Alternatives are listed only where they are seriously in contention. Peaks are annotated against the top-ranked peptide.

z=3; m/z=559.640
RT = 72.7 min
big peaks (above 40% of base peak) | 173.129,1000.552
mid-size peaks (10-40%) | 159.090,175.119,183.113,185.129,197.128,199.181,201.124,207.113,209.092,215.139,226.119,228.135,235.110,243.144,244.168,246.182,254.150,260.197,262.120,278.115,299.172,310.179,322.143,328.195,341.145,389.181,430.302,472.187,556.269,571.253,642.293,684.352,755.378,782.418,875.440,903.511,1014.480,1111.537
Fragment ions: 173.129 a2, 183.113 b2-H2O, 201.124 b2, 244.168 a3, 246.182 y2, 254.150 b3-H2O, 322.143 int SAY, 341.145 int PNE, 430.302 y4, 472.187 int PNEM, 571.253 int PNEMV, 642.293 int PNEMVA, 782.418 y14++, 903.511 y8, 1000.552 y9
Proposed peptide: ISAYNKPNEMVALVK
Est. probability: 90%
PTMs: none; Share of listed intensity explained: 46%; Stretches of unproven order: A3-K6, N8-V11, A12-L13, V14-K15

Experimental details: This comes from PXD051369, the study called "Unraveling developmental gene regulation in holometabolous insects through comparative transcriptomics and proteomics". The sample originates from Bombyx mori. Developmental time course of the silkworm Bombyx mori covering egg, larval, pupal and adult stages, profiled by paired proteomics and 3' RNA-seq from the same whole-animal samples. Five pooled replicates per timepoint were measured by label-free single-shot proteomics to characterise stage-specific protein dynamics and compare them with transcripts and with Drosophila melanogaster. Experimental condition: material: whole animal; time: egg, freshly laid (white); stage: egg. The protease here was trypsin. The mass spectrometer used was Orbitrap Exploris 480, with HCD as the fragmentation method.